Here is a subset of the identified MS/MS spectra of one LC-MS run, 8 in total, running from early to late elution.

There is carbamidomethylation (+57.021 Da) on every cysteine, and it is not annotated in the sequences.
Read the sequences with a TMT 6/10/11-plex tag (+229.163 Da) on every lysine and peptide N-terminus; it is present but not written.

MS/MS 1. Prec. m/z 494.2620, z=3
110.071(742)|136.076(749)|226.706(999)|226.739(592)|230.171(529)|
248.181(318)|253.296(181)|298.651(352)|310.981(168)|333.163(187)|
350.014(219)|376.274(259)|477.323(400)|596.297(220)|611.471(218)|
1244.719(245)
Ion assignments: y1 = 376.274, y2 = 477.323, b3 = 596.297, b3++ = 298.651, b4-H2O++ = 333.163, immonium H = 110.071, immonium Y = 136.076, tag ion = 230.171
Peptide: HNDSYSATK
Assignment confidence: 90%
Also possible: nothing close
Mods: only the fixed ones; Matched intensity: 54%; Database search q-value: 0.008; Measured neutral mass: 1479.764 Da

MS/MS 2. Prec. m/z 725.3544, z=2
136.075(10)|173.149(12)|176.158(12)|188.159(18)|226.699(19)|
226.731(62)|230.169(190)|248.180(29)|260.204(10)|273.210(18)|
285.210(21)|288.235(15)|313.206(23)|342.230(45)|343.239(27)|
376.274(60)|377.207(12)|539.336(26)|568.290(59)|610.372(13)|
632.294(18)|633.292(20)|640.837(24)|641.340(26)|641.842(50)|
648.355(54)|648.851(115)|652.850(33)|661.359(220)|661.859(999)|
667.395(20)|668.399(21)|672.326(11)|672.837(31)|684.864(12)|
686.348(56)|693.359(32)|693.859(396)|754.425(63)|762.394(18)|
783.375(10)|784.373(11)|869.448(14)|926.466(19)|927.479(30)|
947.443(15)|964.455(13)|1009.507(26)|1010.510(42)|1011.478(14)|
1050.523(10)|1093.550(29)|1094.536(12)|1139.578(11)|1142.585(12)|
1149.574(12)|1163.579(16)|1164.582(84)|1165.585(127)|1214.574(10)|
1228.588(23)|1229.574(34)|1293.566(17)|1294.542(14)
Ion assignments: y1 = 376.274, y2 = 539.336, y3 = 610.372, y4 = 667.395, y5 = 754.425, y6 = 869.448, y7 = 926.466, b1 = 377.207, y8-CH4SO = 1009.507, b4-CH4SO = 632.294, prec-CH4SO++ = 693.359, immonium Y = 136.075, tag ion = 230.169
Peptide: M[Oxidation]M[Oxidation]GDSGAYK
Assignment confidence: 90%
Also possible: nothing close
Mods: oxidation on M1 and oxidation on M2; Matched intensity: 14%; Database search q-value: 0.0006; Taxon: Arabidopsis thaliana; Measured neutral mass: 1448.694 Da

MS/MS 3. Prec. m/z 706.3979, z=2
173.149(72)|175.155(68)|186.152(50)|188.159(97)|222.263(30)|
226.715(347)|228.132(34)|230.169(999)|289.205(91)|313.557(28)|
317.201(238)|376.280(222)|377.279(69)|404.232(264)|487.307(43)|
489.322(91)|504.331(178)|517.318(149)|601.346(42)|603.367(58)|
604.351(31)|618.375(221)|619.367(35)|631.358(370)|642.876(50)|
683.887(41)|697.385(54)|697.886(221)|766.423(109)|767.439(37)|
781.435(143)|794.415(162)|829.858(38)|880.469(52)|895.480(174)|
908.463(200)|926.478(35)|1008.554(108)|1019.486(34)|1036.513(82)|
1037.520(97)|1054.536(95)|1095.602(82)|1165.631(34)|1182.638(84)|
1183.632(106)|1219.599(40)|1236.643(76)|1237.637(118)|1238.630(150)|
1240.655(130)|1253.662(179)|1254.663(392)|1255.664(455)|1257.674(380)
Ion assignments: y2 = 504.331, y3 = 618.375, y4 = 781.435, y5 = 895.480, y6 = 1008.554, y7 = 1095.602, b1 = 317.201, b2 = 404.232, b3 = 517.318, b4 = 631.358, b5 = 794.415, b6 = 908.463, b7 = 1036.513, y2-NH3 = 487.307, y3-NH3 = 601.346, b7-NH3 = 1019.486, a1 = 289.205, a3 = 489.322, a4 = 603.367, a5 = 766.423, a6 = 880.469, prec-H2O++ = 697.385, prec-NH3++ = 697.886, internal LN = 228.132, tag ion = 230.169, a5 iso1 = 767.439, b7 iso1 = 1037.520
Peptide: SSLNYNQK
Assignment confidence: 99%
Also possible: nothing close
Mods: only the fixed ones; Matched intensity: 56%; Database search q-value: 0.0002; Measured neutral mass: 1410.781 Da

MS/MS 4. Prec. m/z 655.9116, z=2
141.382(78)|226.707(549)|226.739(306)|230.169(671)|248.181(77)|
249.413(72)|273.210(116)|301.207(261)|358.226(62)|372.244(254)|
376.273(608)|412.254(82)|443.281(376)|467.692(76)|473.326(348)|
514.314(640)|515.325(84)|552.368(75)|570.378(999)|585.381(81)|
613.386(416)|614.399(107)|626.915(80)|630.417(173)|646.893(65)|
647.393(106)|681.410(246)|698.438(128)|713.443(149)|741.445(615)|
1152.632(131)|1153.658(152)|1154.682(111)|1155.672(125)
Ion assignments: y1 = 376.273, y2 = 473.326, y3 = 570.378, y4 = 698.438, b1 = 301.207, b2 = 372.244, b3 = 443.281, b4 = 514.314, b5 = 613.386, b6 = 741.445, y3-H2O = 552.368, y4-NH3 = 681.410, a1 = 273.210, a6 = 713.443, prec-NH3++ = 647.393, tag ion = 230.169, b4 iso1 = 515.325, b5 iso1 = 614.399
Peptide: AAAAVQPPK
Assignment confidence: 99%
Also possible: nothing close
Mods: only the fixed ones; Matched intensity: 74%; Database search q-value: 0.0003; Taxon: Arabidopsis thaliana; Measured neutral mass: 1309.809 Da

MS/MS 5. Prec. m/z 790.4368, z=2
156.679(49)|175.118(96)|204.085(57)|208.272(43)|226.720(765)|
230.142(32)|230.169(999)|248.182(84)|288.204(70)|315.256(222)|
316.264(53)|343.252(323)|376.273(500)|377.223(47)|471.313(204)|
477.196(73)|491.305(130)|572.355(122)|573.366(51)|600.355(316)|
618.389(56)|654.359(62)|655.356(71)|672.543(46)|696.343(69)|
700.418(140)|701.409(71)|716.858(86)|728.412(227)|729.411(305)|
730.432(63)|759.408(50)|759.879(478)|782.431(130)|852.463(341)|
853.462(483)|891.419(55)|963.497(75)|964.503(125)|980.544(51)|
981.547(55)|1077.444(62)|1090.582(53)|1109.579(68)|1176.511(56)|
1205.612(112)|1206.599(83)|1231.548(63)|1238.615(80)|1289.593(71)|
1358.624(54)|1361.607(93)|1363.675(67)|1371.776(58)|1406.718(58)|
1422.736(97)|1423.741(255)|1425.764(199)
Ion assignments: y1 = 376.273, y2 = 491.305, y3 = 654.359, y5 = 852.463, y6 = 980.544, y7 = 1109.579, b1 = 343.252, b2 = 471.313, b3 = 600.355, b4 = 728.412, y6-NH3 = 963.497, a1 = 315.256, a3 = 572.355, a4 = 700.418, internal PTYD = 477.196, tag ion = 230.169, a1 iso1 = 316.264, a3 iso1 = 573.366, y6 iso1 = 981.547
Peptide: LQEQPTYDK
Assignment confidence: 99%
Also possible: nothing close
Mods: only the fixed ones; Matched intensity: 46%; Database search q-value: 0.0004; Measured neutral mass: 1578.859 Da

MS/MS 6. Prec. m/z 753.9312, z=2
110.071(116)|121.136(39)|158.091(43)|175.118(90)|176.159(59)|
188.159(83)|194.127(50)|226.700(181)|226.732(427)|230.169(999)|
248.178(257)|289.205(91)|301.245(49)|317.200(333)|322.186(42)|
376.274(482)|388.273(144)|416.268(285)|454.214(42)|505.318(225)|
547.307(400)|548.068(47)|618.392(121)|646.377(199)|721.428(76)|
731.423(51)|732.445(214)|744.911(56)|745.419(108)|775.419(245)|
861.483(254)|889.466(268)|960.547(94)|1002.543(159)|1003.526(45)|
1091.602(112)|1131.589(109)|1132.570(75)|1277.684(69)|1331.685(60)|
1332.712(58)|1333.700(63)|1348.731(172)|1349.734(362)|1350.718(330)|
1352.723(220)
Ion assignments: y1 = 376.274, y2 = 505.318, y3 = 618.392, y4 = 732.445, y5 = 861.483, y6 = 960.547, y7 = 1091.602, b1 = 317.200, b2 = 416.268, b3 = 547.307, b4 = 646.377, b5 = 775.419, b6 = 889.466, b7 = 1002.543, b8 = 1131.589, a1 = 289.205, a2 = 388.273, prec-NH3++ = 745.419, tag ion = 230.169
Peptide: SVMVENIEK
Assignment confidence: 99%
Also possible: nothing close
Mods: only the fixed ones; Matched intensity: 61%; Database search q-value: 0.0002; Measured neutral mass: 1505.848 Da

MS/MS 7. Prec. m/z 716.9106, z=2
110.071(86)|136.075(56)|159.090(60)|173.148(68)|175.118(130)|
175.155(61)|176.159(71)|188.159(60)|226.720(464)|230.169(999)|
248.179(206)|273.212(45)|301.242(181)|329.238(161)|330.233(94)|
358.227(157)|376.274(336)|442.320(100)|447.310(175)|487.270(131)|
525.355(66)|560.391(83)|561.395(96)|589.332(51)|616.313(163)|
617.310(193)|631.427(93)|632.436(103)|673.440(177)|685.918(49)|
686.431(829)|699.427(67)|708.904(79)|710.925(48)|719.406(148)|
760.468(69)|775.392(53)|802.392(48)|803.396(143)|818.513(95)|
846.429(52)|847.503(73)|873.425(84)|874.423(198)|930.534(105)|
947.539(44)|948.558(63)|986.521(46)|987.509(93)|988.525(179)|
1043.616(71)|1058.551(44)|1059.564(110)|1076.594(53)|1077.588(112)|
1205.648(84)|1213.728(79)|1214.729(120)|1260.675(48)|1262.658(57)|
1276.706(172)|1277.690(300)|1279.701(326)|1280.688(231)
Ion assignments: y1 = 376.274, y2 = 447.310, y3 = 560.391, y4 = 631.427, b1 = 358.227, b2 = 487.270, b3 = 616.313, b4 = 802.392, b5 = 873.425, b6 = 986.521, y7-NH3 = 1058.551, a1 = 330.233, immonium W = 159.090, tag ion = 230.169
Peptide: QEEWALAK
Assignment confidence: 99%
Also possible: nothing close
Mods: only the fixed ones; Matched intensity: 28%; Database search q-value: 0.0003; Measured neutral mass: 1431.807 Da

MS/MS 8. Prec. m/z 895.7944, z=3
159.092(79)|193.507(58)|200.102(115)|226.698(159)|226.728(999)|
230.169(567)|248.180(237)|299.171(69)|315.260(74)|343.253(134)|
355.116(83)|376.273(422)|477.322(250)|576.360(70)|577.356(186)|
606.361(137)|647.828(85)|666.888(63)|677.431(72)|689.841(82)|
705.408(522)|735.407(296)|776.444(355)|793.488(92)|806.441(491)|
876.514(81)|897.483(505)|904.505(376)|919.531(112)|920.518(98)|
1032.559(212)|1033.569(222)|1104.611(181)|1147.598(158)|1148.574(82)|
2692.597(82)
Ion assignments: y1 = 376.273, y2 = 477.322, y3 = 606.361, y4 = 735.407, y5 = 806.441, y6 = 919.531, y7 = 1033.569, y8 = 1104.611, b1 = 343.253, b3 = 577.356, b4 = 705.408, b5 = 776.444, b6 = 904.505, b7 = 1032.559, b8 = 1147.598, a1 = 315.260, a6 = 876.514, internal QA = 200.102, internal IAN = 299.171, tag ion = 230.169, y6 iso1 = 920.518
Peptide: ISFQAQQDM[Oxidation]SSIANLAEETK
Assignment confidence: 99%
Also possible: nothing close
Mods: oxidation on M9; Matched intensity: 65%; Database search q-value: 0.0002; Measured neutral mass: 2684.361 Da

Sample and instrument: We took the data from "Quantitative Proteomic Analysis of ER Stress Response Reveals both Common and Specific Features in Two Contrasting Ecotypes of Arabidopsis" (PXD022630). Organism: Arabidopsis thaliana. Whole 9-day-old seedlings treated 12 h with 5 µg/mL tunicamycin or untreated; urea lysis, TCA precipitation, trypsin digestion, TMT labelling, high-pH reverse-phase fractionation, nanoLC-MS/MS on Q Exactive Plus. Sample conditions: material: whole seedlings. Proteins were cut into peptides with trypsin. Peptide fragmentation: HCD.